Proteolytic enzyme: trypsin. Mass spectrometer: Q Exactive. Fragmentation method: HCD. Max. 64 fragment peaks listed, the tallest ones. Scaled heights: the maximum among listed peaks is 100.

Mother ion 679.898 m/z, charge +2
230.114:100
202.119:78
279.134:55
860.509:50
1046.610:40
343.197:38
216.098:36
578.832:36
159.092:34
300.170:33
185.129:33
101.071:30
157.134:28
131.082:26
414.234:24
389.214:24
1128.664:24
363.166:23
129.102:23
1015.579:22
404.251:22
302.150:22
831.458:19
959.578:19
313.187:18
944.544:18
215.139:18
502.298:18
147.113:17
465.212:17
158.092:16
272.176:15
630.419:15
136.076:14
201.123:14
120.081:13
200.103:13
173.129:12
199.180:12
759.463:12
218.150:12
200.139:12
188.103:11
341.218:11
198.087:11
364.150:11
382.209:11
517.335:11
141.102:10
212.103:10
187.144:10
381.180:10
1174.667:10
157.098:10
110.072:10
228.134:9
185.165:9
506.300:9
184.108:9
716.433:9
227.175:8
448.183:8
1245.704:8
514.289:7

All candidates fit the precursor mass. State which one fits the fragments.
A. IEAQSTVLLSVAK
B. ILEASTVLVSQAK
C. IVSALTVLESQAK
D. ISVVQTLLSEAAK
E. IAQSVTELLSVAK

Answer: E

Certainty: 0.99
Peak assignments: y1 at 147.11, y2 at 218.15, y4 at 404.25, y5 at 517.34, y6 at 630.42, y7 at 759.46, y8 at 860.51, y9 at 959.58, y10 at 1046.61, y11 at 1174.67, y12 at 1245.70, b2 at 185.13, b3 at 313.19, y1-H2O at 129.10, y2-H2O at 200.14, y2-NH3 at 201.12, y11-H2O++ at 578.83, b4-H2O at 382.21, a2 at 157.13, immonium Q at 101.07